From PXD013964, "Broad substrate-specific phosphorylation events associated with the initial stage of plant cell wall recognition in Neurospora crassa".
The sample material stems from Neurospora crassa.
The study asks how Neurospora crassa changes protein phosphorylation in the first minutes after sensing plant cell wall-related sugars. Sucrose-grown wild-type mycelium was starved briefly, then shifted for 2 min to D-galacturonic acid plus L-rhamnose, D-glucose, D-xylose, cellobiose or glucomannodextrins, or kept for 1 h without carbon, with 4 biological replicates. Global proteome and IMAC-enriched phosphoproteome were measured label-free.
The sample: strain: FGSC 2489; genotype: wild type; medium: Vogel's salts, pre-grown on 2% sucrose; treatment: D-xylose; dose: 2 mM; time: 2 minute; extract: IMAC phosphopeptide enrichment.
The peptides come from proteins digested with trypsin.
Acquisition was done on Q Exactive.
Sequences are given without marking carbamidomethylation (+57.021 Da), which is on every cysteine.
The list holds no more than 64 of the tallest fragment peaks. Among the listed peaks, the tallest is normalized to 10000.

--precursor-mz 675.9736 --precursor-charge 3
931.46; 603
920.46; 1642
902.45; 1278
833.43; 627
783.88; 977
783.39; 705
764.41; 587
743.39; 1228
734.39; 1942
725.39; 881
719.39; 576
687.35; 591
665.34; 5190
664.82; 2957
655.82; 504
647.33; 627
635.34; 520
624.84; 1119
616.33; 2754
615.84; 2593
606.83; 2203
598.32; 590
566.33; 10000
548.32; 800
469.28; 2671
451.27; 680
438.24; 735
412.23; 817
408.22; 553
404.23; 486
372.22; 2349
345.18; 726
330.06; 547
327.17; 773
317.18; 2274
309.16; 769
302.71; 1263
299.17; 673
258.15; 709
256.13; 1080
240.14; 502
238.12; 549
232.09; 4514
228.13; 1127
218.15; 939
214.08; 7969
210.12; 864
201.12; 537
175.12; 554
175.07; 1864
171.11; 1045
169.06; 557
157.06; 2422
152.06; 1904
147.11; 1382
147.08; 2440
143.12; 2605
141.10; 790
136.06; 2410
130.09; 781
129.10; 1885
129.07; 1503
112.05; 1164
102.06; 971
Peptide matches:
* SSGLSS[Phospho]VPASRPSS[Phospho]PPPGAK - 65%
* SSGLS[Phospho]SVPASRPSS[Phospho]PPPGAK - 10%
* SSGLSS[Phospho]VPAS[Phospho]RPSSPPPGAK - 5%
* SSGLSS[Phospho]VPASRPS[Phospho]SPPPGAK - 5%
Protein's organism: Neurospora crassa
Precursor neutral mass: 2024.899 Da
Annotated peaks (top candidate):
129.07	internal GA
129.10	y1-18
130.09	y1-17
143.12	internal GL-28
147.08	a2
147.11	y1
157.06	b2-18
171.11	internal GL
175.07	b2
201.12	y2-17
214.08	b3-18
218.15	y2
232.09	b3
238.12	internal PAS-18
256.13	internal PAS
258.15	y3-17
317.18	a4
327.17	b4-18
345.18	b4
372.22	y4
412.23	internal PASR
469.28	y5
566.33	y6
615.84	y13-98^2
655.82	y13-18^2
664.82	y13^2